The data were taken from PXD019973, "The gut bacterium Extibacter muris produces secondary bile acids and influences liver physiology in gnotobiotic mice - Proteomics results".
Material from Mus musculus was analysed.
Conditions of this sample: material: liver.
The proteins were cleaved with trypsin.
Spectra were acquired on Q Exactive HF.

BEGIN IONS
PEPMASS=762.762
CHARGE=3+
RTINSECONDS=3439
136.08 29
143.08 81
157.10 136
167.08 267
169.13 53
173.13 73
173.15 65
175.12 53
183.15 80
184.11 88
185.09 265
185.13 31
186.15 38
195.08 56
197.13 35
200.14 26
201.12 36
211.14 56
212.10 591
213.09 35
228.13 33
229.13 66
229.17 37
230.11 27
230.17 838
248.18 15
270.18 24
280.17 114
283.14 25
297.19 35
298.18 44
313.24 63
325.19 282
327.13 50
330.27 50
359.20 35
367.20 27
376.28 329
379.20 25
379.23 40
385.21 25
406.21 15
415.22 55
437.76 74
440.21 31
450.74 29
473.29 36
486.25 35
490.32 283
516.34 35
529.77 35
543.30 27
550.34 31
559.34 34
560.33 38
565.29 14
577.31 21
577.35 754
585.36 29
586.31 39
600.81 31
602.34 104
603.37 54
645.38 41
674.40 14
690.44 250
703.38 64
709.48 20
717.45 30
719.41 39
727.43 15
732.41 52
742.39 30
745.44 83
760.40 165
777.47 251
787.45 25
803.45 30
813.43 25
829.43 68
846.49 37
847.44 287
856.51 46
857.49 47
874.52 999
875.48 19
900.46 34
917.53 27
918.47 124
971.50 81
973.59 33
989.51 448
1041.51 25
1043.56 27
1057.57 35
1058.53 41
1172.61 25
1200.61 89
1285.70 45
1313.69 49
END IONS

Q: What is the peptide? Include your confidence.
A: AASGTK(+229.16)EDPNLVPSISNK(+229.16) - high

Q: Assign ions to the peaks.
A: {"b2": 143.08, "internal PS-28": 157.10, "internal PS-18": 167.08, "internal VP-28": 169.13, "internal SI-28": 173.13, "internal PS": 185.09, "internal VP": 197.13, "internal NL-28": 200.14, "internal SI": 201.12, "b3-18": 212.10, "internal DP": 213.09, "internal NL": 228.13, "b3": 230.11, "cleaved tag": 230.17, "internal PSI-18": 280.17, "internal PSI": 298.18, "internal PNL": 325.19, "internal DPN": 327.13, "y1": 376.28, "internal PSIS": 385.21, "y6^2+": 437.76, "internal DPNL": 440.21, "y2-17": 473.29, "b8-18^2+": 486.25, "y2": 490.32, "internal GTK(+229.16)": 516.34, "y3-18": 559.34, "y3-17": 560.33, "y3": 577.35, "b10^2+": 600.81, "internal K(+229.16)ED": 602.34, "internal SGTK(+229.16)": 603.37, "internal GTK(+229.16)E": 645.38, "y4": 690.44, "internal TK(+229.16)ED": 703.38, "a6": 717.45, "b6-18": 727.43, "b6": 745.44, "y5": 777.47, "y6-18": 856.51, "y6-17": 857.49, "y6": 874.52, "b8-18": 971.50, "y7": 973.59, "b8": 989.51, "a10": 1172.61, "b10": 1200.61, "a11": 1285.70, "b11": 1313.69}

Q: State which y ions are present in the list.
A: y1, y2, y3, y4, y5, y6 and y7.

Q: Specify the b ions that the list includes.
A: b2, b3, b6, b8, b10 and b11.

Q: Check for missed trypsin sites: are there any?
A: 1, namely after K6.